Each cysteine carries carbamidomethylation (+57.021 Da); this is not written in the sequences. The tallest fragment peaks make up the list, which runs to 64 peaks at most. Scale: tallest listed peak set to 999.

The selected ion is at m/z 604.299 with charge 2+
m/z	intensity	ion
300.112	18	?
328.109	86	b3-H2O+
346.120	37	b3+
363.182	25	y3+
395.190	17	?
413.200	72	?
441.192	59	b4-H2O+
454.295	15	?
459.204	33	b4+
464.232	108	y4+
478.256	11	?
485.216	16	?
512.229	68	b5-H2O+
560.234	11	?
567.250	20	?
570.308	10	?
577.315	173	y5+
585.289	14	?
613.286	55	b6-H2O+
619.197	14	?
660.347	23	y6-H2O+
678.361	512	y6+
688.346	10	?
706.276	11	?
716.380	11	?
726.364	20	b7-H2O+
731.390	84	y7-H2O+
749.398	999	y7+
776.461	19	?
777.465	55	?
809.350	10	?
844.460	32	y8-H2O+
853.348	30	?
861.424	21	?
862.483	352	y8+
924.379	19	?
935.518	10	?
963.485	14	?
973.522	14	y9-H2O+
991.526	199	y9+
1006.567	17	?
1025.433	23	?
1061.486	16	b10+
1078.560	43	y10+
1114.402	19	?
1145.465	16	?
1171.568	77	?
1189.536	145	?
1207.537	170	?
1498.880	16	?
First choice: ESEIATLTSEK (prob. 99%)
Molecular formula: C50H86N12O22
Monoisotopic mass: 1206.5980 Da
Source protein: Uncharacterized protein (PDIGIT_LOCUS7175, A0A9W4UFV2)
Residues: 370-380
Neutral mass: 1206.583 Da
Residues the ladder does not order: S9-E10

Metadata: The analysed material came from Periconia digitata. Sample details: strain: Y3 (CNCM I-4278); material: mycelium. Proteins were proteolysed with trypsin. Instrument = timsTOF Pro.